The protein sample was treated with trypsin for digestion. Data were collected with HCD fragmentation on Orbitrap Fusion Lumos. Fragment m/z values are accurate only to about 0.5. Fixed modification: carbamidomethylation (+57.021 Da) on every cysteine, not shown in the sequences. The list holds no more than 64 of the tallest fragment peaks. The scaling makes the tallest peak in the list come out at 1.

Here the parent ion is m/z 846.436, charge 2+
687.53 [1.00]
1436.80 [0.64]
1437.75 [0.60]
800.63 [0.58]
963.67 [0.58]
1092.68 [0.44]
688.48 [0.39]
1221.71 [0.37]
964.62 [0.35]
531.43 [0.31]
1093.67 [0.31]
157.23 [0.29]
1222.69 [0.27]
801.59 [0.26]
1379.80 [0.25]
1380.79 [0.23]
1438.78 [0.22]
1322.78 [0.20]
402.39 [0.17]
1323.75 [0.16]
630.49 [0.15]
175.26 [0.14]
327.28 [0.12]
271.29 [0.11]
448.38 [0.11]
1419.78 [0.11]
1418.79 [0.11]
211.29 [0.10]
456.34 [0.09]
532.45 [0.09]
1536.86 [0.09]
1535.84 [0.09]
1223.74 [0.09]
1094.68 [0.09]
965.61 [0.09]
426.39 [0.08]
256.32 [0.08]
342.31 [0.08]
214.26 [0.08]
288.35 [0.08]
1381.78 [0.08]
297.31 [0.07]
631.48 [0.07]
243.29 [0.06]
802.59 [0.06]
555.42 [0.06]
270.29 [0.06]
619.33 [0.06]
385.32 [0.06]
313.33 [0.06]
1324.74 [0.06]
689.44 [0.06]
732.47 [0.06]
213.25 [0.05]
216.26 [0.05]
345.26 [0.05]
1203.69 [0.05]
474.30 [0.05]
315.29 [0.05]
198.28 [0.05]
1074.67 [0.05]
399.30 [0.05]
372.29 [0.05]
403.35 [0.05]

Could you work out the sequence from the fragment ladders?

Precursor m/z 846.436, charge 2+, neutral mass 1690.857 Da.

The y ions, taken from the C-terminus, build up from water plus a proton (19.018):
y1 175.26: +156.24 = R
y2 288.35: +113.09 = L/I
y3 402.39: +114.04 = N
y4 531.43: +129.04 = E
y5 630.49: +99.06 = V
y6 687.53: +57.04 = G
y7 800.63: +113.10 = L/I
y8 963.67: +163.04 = Y
y9 1092.68: +129.01 = E
y10 1221.71: +129.03 = E
y11 1322.78: +101.07 = T
y12 1379.80: +57.02 = G
y13 1436.80: +57.00 = G
y14 1535.84: +99.04 = V
The gap from the last y ion to the whole peptide (MH+) is 156.02, which corresponds to maybe R, or G + V; order not shown

Reading the b ions from the N-terminus, with a proton (1.007) as the start:
b? 157.23: +156.22 = maybe R, or G + V; order not shown
b? 256.32: +99.09 = V
b? 313.33: +57.01 = G

Putting the steps together: [156.22]VGGTEEYLGVENLR. This is not a full sequence. L = Leu or Ile.

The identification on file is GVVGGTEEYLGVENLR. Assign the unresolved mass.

The gap of 156.22 is GV, calculated 156.090.
Whole peptide: calculated 1690.853 Da, measured 1690.857.

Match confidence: 99%
Ions assigned: b2 at 157.23 | y1 at 175.26 | b3 at 256.32 | y2-H2O at 270.29 | y2-NH3 at 271.29 | y2 at 288.35 | b4 at 313.33 | a5 at 342.31 | y3-NH3 at 385.32 | y3 at 402.39 | y3 isotope at 403.35 | y4 at 531.43 | y4 isotope at 532.45 | y5 at 630.49 | y5 isotope at 631.48 | y6 at 687.53 | y6 isotope at 688.48 | y7 at 800.63 | y7 isotope at 801.59 | y8 at 963.67 | y8 isotope at 964.62 | y9-H2O at 1074.67 | y9 at 1092.68 | y9 isotope at 1093.67 | y10-H2O at 1203.69 | y10 at 1221.71 | y10 isotope at 1222.69 | y11 at 1322.78 | y11 isotope at 1323.75 | y12 at 1379.80 | y12 isotope at 1380.79 | y13-H2O at 1418.79 | y13-NH3 at 1419.78 | y13 at 1436.80 | y13 isotope at 1437.75 | y14 at 1535.84 | y14 isotope at 1536.86